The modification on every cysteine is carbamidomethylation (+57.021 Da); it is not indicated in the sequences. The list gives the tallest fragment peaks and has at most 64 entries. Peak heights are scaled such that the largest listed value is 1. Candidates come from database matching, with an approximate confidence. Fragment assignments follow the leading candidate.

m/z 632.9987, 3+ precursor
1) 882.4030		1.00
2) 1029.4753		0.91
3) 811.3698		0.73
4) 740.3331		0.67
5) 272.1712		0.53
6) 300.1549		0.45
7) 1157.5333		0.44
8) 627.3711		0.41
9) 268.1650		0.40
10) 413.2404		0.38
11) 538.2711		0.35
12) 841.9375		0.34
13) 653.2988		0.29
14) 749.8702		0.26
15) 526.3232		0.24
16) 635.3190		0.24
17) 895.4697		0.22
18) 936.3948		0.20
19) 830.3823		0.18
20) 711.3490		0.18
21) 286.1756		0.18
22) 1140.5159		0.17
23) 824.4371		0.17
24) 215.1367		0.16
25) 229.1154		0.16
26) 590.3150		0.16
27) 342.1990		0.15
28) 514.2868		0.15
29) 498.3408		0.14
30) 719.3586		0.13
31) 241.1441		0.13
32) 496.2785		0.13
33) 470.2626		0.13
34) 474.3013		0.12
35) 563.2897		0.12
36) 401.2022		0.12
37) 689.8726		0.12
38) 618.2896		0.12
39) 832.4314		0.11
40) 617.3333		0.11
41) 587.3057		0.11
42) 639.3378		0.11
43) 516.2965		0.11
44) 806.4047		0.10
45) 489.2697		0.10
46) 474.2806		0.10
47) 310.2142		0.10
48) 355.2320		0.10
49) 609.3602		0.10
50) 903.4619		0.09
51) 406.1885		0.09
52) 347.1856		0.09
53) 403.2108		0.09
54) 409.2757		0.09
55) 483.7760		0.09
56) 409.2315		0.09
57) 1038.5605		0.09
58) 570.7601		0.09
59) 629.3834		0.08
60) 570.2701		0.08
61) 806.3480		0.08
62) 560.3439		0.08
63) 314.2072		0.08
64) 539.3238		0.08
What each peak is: y2 (272.1712), y3 (409.2315), y4 (538.2711), y5 (653.2988), y6 (740.3331), y7 (811.3698), y7^2+ (406.1885), y8 (882.4030), y9 (1029.4753), y10 (1157.5333), y13^2+ (749.8702), y14^2+ (806.4047), y15^2+ (841.9375), b2 (215.1367), b3 (286.1756), b5 (514.2868), b6 (627.3711), y10-NH3 (1140.5159), y10-H2O^2+ (570.2701), y10-NH3^2+ (570.7601), b3-H2O (268.1650), b5-H2O (496.2785), b6-H2O (609.3602), int. ALD (300.1549), int. LIQ (355.2320), int. TALD (401.2022), int. ALDL (413.2404), int. DLIQ (470.2626)
Proposed peptide: LTALDLIQFAASDEHPR [0.99]
Modified residues: none; Theoretical neutral mass: 1895.9741 Da; Intensity explained: 66%; Cleavages seen: 14 of 16; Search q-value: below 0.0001; Neutral mass: 1895.974 Da

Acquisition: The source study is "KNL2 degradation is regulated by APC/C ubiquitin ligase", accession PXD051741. Source organism: Arabidopsis thaliana. Conditions of this sample: extract: IgG bead affinity purification, in-gel tryptic digest. Proteolysis was carried out with trypsin. The mass spectrometer used for acquisition was maXis.